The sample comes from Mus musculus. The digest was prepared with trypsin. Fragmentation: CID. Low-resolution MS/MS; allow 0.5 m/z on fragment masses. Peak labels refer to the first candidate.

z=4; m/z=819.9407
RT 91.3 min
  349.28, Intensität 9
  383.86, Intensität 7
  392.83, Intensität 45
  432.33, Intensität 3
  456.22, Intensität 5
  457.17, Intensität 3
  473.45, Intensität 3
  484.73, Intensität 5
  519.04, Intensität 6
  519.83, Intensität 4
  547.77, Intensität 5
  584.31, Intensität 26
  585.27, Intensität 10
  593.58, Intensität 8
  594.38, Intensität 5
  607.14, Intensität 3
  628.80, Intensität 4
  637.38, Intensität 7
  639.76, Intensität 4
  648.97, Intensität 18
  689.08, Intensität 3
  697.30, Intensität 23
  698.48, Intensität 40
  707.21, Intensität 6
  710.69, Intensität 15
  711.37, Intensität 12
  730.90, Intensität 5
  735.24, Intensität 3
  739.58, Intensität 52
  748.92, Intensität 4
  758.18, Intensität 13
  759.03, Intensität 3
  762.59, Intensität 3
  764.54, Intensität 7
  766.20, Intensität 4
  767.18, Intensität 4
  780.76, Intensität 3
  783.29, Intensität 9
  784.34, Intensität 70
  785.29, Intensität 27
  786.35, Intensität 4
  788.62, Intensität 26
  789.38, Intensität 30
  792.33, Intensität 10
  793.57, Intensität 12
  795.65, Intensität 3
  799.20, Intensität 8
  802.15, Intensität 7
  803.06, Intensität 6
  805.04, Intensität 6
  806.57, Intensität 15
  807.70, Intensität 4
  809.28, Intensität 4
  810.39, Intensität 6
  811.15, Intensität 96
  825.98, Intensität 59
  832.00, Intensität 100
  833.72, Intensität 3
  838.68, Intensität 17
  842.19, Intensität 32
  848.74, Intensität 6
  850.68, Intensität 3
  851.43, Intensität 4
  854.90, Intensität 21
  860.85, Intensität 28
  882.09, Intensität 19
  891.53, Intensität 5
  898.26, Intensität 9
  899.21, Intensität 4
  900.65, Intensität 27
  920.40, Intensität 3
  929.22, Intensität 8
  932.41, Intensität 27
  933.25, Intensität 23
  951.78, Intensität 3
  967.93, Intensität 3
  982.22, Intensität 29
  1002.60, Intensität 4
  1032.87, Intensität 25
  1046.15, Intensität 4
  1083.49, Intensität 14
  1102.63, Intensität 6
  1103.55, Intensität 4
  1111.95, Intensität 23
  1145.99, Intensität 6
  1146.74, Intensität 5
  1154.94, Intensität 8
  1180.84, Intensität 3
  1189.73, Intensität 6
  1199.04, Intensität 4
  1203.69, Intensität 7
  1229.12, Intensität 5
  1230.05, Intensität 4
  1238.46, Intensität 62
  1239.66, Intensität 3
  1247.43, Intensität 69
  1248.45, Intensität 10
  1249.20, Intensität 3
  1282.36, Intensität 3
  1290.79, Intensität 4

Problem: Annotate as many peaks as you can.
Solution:
  832.00 y24+++
  784.34 b5
  1247.43 y24++
  739.58 y13++
  392.83 b5++
  842.19 b15-H2O++
  789.38 y14++
  982.22 y18++
  860.85 y25+++
  900.65 b16++
  932.41 y17++
  785.29 b5 iso1
  584.31 b3
  1032.87 y19++
  697.30 b4
  1111.95 y21++
  882.09 y16++
  838.68 y15++
  710.69 y12++
  1083.49 y20++
  792.33 b14-H2O++
  349.28 b4++
  929.22 b17++
  1154.94 y22++

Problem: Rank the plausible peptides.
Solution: (tmt)-LLQISPSSGTTVTSVVGFSC(cam)DGLRPEAIR (99%)